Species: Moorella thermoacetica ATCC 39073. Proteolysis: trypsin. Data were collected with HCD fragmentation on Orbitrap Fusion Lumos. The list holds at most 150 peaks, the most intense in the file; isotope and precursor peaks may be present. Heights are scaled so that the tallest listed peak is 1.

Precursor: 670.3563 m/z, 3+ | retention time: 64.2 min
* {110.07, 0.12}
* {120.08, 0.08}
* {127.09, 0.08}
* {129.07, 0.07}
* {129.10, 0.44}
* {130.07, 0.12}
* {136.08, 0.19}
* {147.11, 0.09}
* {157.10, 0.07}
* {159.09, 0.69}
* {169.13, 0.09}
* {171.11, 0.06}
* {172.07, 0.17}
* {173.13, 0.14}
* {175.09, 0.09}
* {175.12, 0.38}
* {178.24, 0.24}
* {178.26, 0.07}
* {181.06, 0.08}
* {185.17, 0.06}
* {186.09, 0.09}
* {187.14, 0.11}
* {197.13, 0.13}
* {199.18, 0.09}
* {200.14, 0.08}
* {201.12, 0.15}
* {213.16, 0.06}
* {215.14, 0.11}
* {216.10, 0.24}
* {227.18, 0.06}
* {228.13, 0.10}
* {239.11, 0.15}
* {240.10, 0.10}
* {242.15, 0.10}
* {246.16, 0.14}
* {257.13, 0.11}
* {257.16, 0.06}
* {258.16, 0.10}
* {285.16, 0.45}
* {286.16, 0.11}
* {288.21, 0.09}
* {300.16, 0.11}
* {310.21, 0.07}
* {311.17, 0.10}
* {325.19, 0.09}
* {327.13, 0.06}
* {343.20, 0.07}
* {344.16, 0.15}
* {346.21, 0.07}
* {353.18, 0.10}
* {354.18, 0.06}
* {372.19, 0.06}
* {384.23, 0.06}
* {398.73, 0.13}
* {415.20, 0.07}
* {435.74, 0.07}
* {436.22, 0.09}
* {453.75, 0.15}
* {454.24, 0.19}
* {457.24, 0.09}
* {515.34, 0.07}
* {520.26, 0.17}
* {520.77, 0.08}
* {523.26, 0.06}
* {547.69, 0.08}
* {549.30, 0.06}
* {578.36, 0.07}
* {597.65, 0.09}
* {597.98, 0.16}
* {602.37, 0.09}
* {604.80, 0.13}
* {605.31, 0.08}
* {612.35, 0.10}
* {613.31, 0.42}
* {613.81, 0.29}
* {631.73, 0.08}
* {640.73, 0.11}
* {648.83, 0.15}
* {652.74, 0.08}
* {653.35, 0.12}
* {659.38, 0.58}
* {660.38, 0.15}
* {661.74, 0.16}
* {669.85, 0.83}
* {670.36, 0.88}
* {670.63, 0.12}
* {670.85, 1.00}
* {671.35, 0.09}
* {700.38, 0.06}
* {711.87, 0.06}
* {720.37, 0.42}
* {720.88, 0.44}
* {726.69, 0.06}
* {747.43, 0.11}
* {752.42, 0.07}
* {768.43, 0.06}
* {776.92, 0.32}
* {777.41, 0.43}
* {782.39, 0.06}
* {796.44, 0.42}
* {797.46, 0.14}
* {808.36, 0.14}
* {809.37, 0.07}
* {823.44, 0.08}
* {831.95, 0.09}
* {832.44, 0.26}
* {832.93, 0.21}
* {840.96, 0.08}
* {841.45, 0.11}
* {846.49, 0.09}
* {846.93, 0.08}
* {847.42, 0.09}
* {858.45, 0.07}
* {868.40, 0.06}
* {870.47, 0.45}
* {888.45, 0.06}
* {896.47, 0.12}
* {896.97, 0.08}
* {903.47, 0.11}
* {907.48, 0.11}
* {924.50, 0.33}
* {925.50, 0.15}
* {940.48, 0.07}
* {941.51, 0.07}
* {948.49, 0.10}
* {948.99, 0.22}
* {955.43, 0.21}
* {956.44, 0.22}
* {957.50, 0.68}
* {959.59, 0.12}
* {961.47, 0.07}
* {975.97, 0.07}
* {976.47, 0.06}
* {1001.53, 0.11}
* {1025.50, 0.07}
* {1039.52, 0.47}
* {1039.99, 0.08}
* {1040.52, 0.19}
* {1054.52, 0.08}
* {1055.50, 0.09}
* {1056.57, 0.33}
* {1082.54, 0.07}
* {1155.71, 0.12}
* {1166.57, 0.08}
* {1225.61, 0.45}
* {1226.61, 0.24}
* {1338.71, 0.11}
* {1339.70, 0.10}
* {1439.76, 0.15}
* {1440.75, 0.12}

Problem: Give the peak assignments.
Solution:
110.07 → imm(H)
159.09 → imm(W)
173.13 → a2
175.12 → y1
185.17 → VI-28 internal
187.14 → LT-28 internal
197.13 → LT-18 internal
200.14 → QV-28 internal
201.12 → b2
213.16 → VI internal
215.14 → LT internal
216.10 → SQ internal
228.13 → QV internal
242.15 → QL internal
257.13 → QQ internal
288.21 → y2
311.17 → b3-18
325.19 → QLT-18 internal
343.20 → QLT internal
344.16 → SQQ internal
372.19 → GSQV internal
398.73 → y7^2
415.20 → LWD internal
453.75 → y8-18^2
454.24 → y8-17^2
457.24 → b4
515.34 → y4
520.26 → y9^2
602.37 → y5
604.80 → y10-17^2
605.31 → y10-17^2+i
613.31 → y10^2
613.81 → y10^2+i
659.38 → y6
660.38 → y6+i
711.87 → y12-17^2
720.37 → y12^2
720.88 → y12^2+i
776.92 → y13^2
777.41 → y13^2+i
796.44 → y7
831.95 → y14-18^2
832.44 → y14-17^2
840.96 → y14^2
841.45 → y14^2+i
896.47 → y15-17^2
896.97 → y15-17^2+i
907.48 → y8-17
924.50 → y8
925.50 → y8+i
948.49 → y16^2
948.99 → y16^2+i
1039.52 → y9
1040.52 → y9+i
1225.61 → y10
1226.61 → y10+i
1338.71 → y11
1439.76 → y12

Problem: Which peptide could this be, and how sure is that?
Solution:
#1 ISQQLTLWDQHGSQVIR (99%)
Probable co-eluting peptide: GVQVFFNDADAR, 2+, precursor 669.83. Ions: b2 157.10, y2 246.16, b3 285.16, b4 384.23, y7 808.36, y8 955.43